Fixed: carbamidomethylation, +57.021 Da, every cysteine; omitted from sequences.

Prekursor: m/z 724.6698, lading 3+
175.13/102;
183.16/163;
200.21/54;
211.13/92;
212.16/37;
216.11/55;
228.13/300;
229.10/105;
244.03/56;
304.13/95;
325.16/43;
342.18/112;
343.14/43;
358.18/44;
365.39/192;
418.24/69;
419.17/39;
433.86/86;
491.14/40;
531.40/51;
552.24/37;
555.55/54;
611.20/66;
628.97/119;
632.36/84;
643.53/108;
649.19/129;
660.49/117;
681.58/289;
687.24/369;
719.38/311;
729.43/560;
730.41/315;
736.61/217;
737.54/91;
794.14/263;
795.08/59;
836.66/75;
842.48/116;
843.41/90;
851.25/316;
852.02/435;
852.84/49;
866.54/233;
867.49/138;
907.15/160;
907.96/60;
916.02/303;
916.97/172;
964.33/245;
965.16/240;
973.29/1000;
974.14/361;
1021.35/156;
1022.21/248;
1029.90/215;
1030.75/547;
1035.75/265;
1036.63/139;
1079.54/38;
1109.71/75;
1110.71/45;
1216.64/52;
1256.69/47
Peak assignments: y16++ at 973.29 | y6 at 729.43 | y17+++ at 687.24 | y14++ at 851.25 | y6 isotope at 730.41 | y15++ at 916.02 | b2 at 228.13 | y13++ at 794.14 | y7 at 866.54 | y12++ at 736.61 | y17++ at 1029.90 | y6++ at 365.39 | y15-H2O++ at 907.15 | y7 isotope at 867.49 | y16+++ at 649.19 | y10++ at 628.97 | y14-H2O++ at 842.48 | b3 at 342.18 | y1 at 175.13 | y2 at 304.13 | b2-NH3 at 211.13 | y7++ at 433.86 | y5 at 632.36 | y9 at 1109.71 | y3 at 418.24 | y15+++ at 611.20 | a2 at 200.21 | y9++ at 555.55 | y4 at 531.40 | y10 at 1256.69 | y9 isotope at 1110.71 | b3-NH3 at 325.16
Candidate sequences: {"INNEDN(+0.98)SQFKDHPTLNER": 0.60, "INNEDNSQ(+0.98)FKDHPTLNER": 0.30}
Species: Homo sapiens | Measured neutral mass: 2170.988 Da

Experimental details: The sample comes from Homo sapiens. Sample details: strain: HEK293T; material: cells; treatment: tandem affinity purification with SFB-TLK1 bait; extract: streptavidin and S-protein affinity purified complexes. Enzyme: trypsin. For these measurements the instrument was Orbitrap Fusion Lumos. MS2 resolution: low (0.5 m/z tolerance).